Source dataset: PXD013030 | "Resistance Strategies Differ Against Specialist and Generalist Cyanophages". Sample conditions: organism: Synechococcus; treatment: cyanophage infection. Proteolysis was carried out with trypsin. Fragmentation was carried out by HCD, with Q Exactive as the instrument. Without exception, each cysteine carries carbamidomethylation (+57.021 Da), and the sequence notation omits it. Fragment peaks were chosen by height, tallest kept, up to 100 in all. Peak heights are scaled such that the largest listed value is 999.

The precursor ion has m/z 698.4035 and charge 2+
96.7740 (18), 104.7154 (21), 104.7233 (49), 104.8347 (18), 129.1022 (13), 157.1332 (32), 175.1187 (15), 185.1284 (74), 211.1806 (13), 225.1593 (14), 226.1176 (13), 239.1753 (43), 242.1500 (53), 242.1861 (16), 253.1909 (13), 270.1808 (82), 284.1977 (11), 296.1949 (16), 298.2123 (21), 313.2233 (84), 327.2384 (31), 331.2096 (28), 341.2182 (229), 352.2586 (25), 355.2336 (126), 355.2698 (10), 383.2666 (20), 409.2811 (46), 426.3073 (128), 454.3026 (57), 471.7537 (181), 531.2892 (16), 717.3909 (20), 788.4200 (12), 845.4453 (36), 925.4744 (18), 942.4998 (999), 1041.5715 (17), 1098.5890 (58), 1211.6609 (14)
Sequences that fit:
  LALGVPGASVAEGVR (99%)
Error: +3.1 ppm
Cleavages seen: 10 of 14
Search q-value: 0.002
Precursor neutral mass: 1394.792 Da
Order taken from the database: L1-A2, S9-V10, A11-E12, G13-V14
What each peak is:
y1 175.12
y3 331.21
y5 531.29
y7 717.39
y8 788.42
y9 845.45
y10 942.50
y10++ 471.75
y11 1041.57
y12 1098.59
b2 185.13
b3 298.21
b4 355.23
b5 454.30
y10-NH3 925.47
a2 157.13
a4 327.24
a5 426.31
PGA internal 226.12
ALG internal 242.15
LGV internal 270.18
ALGV internal 341.22